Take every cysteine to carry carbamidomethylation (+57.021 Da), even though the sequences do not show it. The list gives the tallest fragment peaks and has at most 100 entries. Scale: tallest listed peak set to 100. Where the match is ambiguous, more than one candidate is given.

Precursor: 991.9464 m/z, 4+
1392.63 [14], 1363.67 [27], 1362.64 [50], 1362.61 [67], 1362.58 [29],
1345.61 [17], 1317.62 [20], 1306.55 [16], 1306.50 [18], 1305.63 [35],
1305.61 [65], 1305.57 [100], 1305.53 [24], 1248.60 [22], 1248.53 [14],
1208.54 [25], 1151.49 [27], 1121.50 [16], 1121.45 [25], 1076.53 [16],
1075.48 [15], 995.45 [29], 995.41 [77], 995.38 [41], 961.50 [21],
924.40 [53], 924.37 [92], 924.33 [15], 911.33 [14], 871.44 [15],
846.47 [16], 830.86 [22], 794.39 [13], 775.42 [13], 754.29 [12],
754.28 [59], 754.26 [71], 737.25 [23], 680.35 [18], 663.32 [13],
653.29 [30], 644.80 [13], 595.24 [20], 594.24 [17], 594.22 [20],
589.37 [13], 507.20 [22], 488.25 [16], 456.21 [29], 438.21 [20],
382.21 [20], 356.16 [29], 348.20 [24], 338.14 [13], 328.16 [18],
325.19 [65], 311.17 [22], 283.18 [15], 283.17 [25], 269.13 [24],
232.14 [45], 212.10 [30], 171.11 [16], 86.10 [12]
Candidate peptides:
1. GLAPLHWADDDGNPTEQYPLNPNGSPGGVAGICSCDGR: probable
Monoisotopic mass: 3963.7541 Da | Precursor error: +0.6 ppm | Share of listed intensity explained: 47% | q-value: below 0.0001 | Species: Homo sapiens | Measured neutral mass: 3963.756 Da | Order taken from the database: G1-L2, A3-W7, D11-N13, P14-N21, P22-S25, P26-G27, G28-V29, G31-I32, C33-S34, C35-D36, G37-R38
Peak identities:
86.10,L/I immonium
171.11,b2
232.14,y2
269.13,int GNP
311.17,int PGGV
325.19,int PLN
382.21,int PGGVA
456.21,int PTEQ
488.25,int YPLN
507.20,y4
653.29,y13++
737.25,y6-NH3
754.26,y6
775.42,b7
830.86,y17++
846.47,b8
924.37,y8
961.50,b9
995.41,y9
1076.53,b10
1151.49,y11
1305.57,y13
1362.61,b13

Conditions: The specimen is from Homo sapiens. Shotgun proteome profiling of a human induced pluripotent stem cell line using a long monolithic silica C18 column without prefractionation. Replicate injections were measured to build a protein database; no experimental comparison is designed. The sample: material: induced pluripotent stem cells; strain: 32R1-P32. Digestion: trypsin. Instrument: TripleTOF 5600.